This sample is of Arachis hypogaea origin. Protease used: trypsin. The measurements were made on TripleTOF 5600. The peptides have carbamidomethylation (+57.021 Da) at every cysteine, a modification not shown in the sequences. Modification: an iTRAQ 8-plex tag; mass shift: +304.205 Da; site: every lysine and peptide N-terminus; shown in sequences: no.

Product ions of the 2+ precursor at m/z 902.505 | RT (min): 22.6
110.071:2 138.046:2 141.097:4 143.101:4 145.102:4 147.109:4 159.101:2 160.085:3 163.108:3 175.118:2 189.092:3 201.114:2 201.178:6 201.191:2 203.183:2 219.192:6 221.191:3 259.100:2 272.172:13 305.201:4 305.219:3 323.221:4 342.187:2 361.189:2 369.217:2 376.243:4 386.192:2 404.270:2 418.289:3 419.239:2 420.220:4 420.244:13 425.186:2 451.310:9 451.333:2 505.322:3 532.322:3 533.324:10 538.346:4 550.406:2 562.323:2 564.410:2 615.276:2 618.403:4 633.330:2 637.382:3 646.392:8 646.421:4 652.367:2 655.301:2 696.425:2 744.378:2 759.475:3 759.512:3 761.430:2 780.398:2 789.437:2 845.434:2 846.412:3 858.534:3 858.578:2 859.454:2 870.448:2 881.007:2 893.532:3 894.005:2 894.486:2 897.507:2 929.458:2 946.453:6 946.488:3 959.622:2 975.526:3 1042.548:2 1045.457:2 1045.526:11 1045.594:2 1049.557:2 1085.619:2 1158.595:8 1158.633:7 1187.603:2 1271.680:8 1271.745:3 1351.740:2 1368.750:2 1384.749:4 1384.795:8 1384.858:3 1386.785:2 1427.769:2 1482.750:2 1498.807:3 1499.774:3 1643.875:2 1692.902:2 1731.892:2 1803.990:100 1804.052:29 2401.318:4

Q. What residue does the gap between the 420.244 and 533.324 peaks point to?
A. The step is 113.080; leucine or isoleucine (L/I) has residue mass 113.084 and matches it.

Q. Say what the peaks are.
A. 175.118 y1+ +R, 272.172 y2+ +P, 744.378 y7+, 946.453 y9+ +TT, 1045.526 y10+ +V, 1158.595 y11+ +I, 1271.680 y12+ +L, 1384.795 y13+ +L, 420.244 b1+ +D, 533.324 b2+ +L, 959.622 b6+, 1386.785 b11-NH3+, 505.322 a2+, 618.403 a3+, 894.005 prec-NH3++

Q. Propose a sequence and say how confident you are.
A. DLLIVTTGSQAEPR
Confidence: high

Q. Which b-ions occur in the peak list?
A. b1, b2 and b6.

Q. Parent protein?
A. proteasome endopeptidase complex (Ahy_A08g041240, A0A445C227), residues 367 to 380; number of other genes with the same peptide: 3.

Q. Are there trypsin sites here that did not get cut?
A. It has none.

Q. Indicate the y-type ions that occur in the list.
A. y1, y2, y7, y9, y10, y11, y12 and y13.